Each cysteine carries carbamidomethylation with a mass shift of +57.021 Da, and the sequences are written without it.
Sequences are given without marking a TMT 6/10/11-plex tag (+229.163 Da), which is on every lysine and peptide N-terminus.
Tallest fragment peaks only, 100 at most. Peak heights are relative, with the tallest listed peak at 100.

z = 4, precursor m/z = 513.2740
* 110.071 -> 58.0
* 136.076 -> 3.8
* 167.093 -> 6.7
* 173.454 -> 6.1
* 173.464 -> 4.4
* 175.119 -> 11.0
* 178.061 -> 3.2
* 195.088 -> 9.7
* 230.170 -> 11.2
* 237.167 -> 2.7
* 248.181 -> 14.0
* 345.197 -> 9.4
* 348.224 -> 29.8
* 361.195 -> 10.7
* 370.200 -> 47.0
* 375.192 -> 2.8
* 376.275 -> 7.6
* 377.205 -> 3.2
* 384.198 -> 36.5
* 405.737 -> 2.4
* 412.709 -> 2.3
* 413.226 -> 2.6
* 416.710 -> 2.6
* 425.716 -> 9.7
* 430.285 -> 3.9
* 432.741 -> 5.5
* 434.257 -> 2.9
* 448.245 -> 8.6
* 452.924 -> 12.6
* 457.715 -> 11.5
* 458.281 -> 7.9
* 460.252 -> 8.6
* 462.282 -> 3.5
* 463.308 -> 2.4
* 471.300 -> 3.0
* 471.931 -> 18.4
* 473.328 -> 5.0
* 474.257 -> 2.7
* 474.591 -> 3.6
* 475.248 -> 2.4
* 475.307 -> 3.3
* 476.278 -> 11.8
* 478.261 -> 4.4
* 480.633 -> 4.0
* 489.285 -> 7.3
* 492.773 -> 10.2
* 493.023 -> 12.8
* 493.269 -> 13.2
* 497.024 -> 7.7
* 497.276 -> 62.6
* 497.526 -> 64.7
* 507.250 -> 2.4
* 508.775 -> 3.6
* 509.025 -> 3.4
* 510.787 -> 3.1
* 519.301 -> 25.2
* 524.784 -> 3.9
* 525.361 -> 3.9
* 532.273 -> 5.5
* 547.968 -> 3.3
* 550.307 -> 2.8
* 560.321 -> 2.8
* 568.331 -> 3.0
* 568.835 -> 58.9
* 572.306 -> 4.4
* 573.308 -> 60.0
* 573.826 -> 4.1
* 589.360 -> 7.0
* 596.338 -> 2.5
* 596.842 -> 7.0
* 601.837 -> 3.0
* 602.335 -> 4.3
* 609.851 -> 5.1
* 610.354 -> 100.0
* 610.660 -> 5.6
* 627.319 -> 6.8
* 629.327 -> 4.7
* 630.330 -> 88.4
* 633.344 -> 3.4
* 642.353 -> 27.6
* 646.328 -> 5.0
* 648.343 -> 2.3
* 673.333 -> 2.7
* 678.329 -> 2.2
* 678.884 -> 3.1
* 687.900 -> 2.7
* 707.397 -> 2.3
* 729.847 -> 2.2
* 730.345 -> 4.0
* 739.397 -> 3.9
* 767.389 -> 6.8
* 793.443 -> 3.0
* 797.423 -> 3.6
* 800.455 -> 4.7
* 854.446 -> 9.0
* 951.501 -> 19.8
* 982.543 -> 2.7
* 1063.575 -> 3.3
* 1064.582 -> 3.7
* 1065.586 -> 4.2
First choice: DIDGHM(+15.99)VNLDKYR - firm
Mods: oxidation on M6; Calculated mass: 2049.0719 Da; Cleavages seen: 11 of 12; Protein match: Phospholipid hydroperoxide glutathione peroxidase GPX4 (GPX4, P36969); Protein positions: 48-60; Protein's organism: Homo sapiens
What each peak is:
175.119: y(1)
348.224: y(3)^2+
405.737: y(4)^2+
462.282: y(5)^2+
519.301: y(6)^2+
568.835: y(7)^2+
642.353: y(8)^2+
474.257: y(9)^3+
739.397: y(10)^2+
493.269: y(10)^3+
370.200: y(10)^4+
345.197: b(1)
458.281: b(2)
573.308: b(3)
630.330: b(4)
767.389: b(5)
384.198: b(5)^2+
457.715: b(6)^2+
507.250: b(7)^2+
678.329: b(10)^2+
793.443: y(4)-NH3
510.787: y(6)-NH3^2+
560.321: y(7)-NH3^2+
610.354: y(8)-CH4SO^2+
633.344: y(8)-H2O^2+
707.397: y(10)-CH4SO^2+
375.192: b(5)-H2O^2+
430.285: a(2)
602.335: a(4)
497.276: precursor-CH4SO^4+
508.775: precursor-H2O^4+
167.093: internal-GH-CO
195.088: internal-GH
110.071: imm(H)
136.076: imm(Y)
230.170: tag ion
474.591: y(9)^3+ isotope
497.526: precursor-CH4SO^4+ isotope
509.025: precursor-H2O^4+ isotope

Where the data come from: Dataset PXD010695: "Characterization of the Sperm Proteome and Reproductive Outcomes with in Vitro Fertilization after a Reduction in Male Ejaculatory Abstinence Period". Taxon: Homo sapiens. Sample details: material: sperm from semen; clinical group: normal. Proteins were digested with trypsin. Mass spectrometer: Orbitrap Fusion. Fragmentation method: HCD.